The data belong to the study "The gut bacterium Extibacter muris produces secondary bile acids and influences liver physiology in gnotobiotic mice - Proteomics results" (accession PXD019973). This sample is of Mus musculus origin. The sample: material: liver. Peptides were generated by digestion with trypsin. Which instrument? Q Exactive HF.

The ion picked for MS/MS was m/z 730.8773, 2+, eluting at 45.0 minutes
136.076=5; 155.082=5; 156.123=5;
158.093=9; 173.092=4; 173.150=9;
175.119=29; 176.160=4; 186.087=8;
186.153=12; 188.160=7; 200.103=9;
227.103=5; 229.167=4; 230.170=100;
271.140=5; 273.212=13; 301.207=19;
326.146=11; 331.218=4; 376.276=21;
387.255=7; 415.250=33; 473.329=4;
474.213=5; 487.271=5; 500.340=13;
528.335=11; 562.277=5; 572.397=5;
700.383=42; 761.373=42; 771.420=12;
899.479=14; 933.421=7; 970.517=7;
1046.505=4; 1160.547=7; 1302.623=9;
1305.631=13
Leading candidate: [TMT6plex]-ANIGDAQAMGQR (confident, 99%)
Intensity explained: 75%; Backbone bonds with an ion: 8 of 11; Protein match: Alanine aminotransferase 1 (Gpt, Q8QZR5); Position in protein: 66-77; Protein's organism: Mus musculus; Measured neutral mass: 1459.740 Da; Order not fixed by the main ion series: G4-D5, M9-Q11
Assigned peaks:
175.119  y1
562.277  y5
761.373  y7
933.421  y9
1046.505  y10
1160.547  y11
301.207  b1
415.250  b2
528.335  b3
700.383  b5
771.420  b6
899.479  b7
970.517  b8
158.093  y1-NH3
474.213  y4-NH3
273.212  a1
387.255  a2
500.340  a3
186.087  internal GQ
200.103  internal AQ
271.140  internal AQA
230.170  intact tag